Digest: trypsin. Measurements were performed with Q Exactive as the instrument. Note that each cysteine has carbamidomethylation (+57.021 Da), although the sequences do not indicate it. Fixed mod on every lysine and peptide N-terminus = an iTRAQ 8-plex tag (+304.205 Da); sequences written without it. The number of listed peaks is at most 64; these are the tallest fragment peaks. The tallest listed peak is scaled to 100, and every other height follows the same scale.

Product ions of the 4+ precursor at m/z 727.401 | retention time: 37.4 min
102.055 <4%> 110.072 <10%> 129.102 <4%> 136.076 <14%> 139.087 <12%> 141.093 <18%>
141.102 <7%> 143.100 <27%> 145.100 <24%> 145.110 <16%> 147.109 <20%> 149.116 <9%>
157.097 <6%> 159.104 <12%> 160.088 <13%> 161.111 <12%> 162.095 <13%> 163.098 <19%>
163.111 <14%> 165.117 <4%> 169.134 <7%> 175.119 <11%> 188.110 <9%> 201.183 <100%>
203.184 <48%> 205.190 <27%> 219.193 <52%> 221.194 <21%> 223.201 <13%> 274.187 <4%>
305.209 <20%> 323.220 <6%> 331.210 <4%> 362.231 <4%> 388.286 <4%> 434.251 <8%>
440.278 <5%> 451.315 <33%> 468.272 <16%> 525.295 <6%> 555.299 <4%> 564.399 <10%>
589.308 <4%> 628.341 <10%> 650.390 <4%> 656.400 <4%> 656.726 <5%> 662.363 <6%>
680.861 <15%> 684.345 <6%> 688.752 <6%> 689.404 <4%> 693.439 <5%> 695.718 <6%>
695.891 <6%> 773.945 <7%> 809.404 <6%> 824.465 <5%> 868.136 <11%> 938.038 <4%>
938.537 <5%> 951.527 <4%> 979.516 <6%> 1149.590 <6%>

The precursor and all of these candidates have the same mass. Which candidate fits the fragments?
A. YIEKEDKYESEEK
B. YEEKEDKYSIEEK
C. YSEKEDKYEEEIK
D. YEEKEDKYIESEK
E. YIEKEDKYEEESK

Final answer: C, YSEKEDKYEEEIK. Matching the b and y ions to the spectrum gives 2 for A, 3 for B, 10 for C, 2 for D and 2 for E.

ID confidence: secure
Labelled peaks: y1 at 451.315; y2 at 564.399; y3 at 693.439; y5 at 951.527; y7^2 at 773.945; b1 at 468.272; b2 at 555.299; b3 at 684.345; b6^2 at 680.861; b9^3 at 695.718; y2-NH3^2 at 274.187; a1 at 440.278; immonium E at 102.055; immonium Y at 136.076; intact tag at 305.209